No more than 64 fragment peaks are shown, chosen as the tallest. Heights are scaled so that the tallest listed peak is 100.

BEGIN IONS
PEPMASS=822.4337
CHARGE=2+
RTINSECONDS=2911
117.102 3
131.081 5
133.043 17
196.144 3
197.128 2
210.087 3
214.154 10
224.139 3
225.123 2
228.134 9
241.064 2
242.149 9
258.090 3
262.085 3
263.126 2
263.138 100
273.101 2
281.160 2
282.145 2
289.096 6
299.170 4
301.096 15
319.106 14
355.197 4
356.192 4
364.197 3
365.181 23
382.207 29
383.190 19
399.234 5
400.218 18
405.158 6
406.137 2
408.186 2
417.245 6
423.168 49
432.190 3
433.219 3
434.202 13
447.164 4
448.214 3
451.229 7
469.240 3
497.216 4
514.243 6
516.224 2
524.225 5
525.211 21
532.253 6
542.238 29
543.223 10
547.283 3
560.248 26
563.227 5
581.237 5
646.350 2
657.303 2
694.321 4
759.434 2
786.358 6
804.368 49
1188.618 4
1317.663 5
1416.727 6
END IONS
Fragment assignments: 228.134 = b2+, 448.214 = y4+, 547.283 = y5+, 646.350 = y6+, 759.434 = y7+, 1188.618 = y11+, 1317.663 = y12+, 1416.727 = y13+
Shortlist: {"VQVESDNLLVVSGER": 0.90}
Mods: none; Molecular formula: C69H118N20O26; Calculated monoisotopic mass: 1642.8526 Da; Mass error: +0.1 ppm; Explained intensity: 6%; Bonds covered: 7 of 14; Source protein: (rape) hypothetical protein (DARMORV10_C09P64820.1, A0A816J642); Position in protein: 71-85; Neutral mass: 1642.853 Da; Residues whose order the peaks leave open: V1-Q2, S5-L8, S12-R15

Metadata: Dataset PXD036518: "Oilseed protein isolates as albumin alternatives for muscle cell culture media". Protease: trypsin. For these measurements the instrument was Orbitrap Exploris 480 and fragmentation was done by HCD.